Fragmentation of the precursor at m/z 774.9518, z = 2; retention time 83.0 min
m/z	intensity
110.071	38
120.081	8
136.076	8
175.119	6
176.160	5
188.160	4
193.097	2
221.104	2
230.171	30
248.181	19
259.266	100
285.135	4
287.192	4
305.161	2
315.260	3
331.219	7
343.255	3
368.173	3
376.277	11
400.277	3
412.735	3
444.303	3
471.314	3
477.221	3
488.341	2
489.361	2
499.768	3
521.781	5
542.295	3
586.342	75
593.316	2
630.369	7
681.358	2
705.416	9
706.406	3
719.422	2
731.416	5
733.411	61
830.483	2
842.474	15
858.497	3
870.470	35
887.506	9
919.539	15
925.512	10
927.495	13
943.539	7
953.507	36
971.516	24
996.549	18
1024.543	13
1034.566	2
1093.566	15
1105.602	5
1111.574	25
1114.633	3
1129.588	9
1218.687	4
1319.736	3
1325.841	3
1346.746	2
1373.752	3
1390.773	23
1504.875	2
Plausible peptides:
  (tmt)-TIADTVGIGGIFR	0.90
PTMs: a TMT 6/10/11-plex tag on the N-terminus
Monoisotopic mass: 1547.8874 Da
Mass error: +1.0 ppm
Intensity explained: 15%
Cleavages seen: 9 of 12
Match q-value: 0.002
Protein match: Alpha-galactosidase (melA, O34645)
Measured neutral mass: 1547.889 Da
Peptide ends: one end was not made by the enzyme
Fragment ions: y1 175.119 | y7 719.422 | y9 919.539 | y10 1034.566 | y11 1105.602 | y12 1218.687 | b1 331.219 | b2 444.303 | b4 630.369 | b5 731.416 | b6 830.483 | b7 887.506 | b10 1114.633 | y2-17 305.161 | F immonium 120.081 | tag ion 230.171

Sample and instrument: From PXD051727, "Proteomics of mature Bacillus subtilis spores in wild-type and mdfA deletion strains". The analysed material came from Bacillus subtilis PY79. Sample details: strain: PY79; material: mature spores; extract: high pH reversed-phase peptide fraction; fraction: 6. Enzyme: trypsin. Source instrument: Orbitrap Fusion.